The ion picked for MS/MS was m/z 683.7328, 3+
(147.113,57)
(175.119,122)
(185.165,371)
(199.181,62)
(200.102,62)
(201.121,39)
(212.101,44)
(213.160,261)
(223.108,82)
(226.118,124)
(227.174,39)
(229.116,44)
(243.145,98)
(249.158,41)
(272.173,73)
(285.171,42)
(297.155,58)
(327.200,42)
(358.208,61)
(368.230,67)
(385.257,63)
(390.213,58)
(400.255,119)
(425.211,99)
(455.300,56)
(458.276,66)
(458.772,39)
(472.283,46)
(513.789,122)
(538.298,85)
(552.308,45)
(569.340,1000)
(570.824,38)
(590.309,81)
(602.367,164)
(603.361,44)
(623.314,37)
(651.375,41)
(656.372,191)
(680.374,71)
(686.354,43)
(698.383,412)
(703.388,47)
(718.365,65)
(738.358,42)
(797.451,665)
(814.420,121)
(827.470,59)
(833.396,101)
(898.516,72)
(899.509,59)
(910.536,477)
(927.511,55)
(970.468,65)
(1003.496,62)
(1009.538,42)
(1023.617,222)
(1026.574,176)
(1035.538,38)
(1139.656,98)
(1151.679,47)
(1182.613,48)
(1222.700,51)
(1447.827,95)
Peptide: VLNKFPQAQILVEPSPIR (almost certain, 99%)
Chemical formula: C95H157N25O25
Calculated monoisotopic mass: 2048.1782 Da
Error: -0.8 ppm
Bond coverage: 14 of 17
Order not shown by the fragments: V1-L2, P6-Q7, P16-I17
Marked peaks:
y1 +R: 175.12
y3 +PI: 385.26
y4 +S: 472.28
y5 +P: 569.34
y5^2+: 285.17
y6 +E: 698.38
y7 +V: 797.45
y8 +L: 910.54
y9 +I: 1023.62
y10 +Q: 1151.68
y13 +PQA: 1447.83
b2 +VL: 213.16
b3 +N: 327.20
b4 +K: 455.30
b5 +F: 602.37
b7 +PQ: 827.47
b8 +A: 898.52
b9 +Q: 1026.57
b9^2+: 513.79
b10 +I: 1139.66
y3-NH3: 368.23
y6-H2O: 680.37
b9-NH3: 1009.54
a2: 185.17
int(IL-CO): 199.18
int(QA): 200.10
int(VE-CO): 201.12
int(PQ): 226.12
int(IL): 227.17
int(VE): 229.12
int(NK): 243.15
int(PQA): 297.16
int(NKF): 390.21
int(PQAQ): 425.21
int(PQAQI): 538.30

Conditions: The specimen is from Maribacter sp. MAR_2009_72. Conditions of this sample: strain: MAR_2009_72 (DSM 29384); material: cells; medium: HaHa_100V with 0.3 g/L casamino acids; treatment: galactose; dose: 2 g/L; time: harvest at OD600 0.25. Proteins were cut into peptides with trypsin. The instrument was Q Exactive HF, and the fragmentation method was HCD.